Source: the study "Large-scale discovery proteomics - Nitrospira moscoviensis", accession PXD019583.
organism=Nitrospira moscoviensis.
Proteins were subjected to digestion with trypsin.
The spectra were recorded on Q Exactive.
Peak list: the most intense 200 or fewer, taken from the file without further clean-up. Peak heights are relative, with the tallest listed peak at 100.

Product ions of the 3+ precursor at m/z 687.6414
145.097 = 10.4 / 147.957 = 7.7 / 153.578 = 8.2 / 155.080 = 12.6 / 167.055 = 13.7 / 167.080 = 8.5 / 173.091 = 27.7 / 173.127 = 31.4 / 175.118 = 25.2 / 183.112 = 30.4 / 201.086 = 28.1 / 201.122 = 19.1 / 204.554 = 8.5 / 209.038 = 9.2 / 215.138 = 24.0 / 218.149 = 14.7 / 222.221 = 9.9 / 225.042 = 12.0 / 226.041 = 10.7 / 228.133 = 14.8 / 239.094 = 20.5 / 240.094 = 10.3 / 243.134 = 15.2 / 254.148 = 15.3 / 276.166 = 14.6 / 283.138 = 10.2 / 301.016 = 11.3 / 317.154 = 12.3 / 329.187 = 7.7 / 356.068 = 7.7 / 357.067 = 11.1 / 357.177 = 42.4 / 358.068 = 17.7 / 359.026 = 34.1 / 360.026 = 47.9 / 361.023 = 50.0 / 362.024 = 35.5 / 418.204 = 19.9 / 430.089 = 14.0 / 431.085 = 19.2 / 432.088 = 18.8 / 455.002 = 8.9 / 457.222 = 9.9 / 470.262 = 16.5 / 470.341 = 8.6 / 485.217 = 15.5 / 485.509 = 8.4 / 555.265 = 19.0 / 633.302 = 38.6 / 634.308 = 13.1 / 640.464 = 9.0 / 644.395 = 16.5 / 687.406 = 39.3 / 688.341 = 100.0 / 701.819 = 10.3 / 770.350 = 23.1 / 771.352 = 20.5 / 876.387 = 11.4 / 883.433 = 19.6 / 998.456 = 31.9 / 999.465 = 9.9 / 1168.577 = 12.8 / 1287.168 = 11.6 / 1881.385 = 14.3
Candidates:
- VTAEEESM[+15.9949]GLDLSQHNER (confident)
Mods: oxidation on M8
Theoretical neutral mass: 2059.9117 Da
Cleavages seen: 9 of 17
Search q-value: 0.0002
Stretches of unproven order: V1-T2, A3-E6, S7-M8, G9-L10, S13-Q14, N16-E17
Marked peaks:
| m/z | ion |
|---|---|
| 173.13 | a2 |
| 175.12 | y1 |
| 183.11 | b2-H2O |
| 201.12 | b2 |
| 254.15 | b3-H2O |
| 418.20 | y3 |
| 555.27 | y4 |
| 701.82 | y12 2+ |
| 770.35 | y6 |
| 771.35 | y6 isotope |
| 883.43 | y7 |
| 998.46 | y8 |
| 999.47 | y8 isotope |
| 1168.58 | y10 |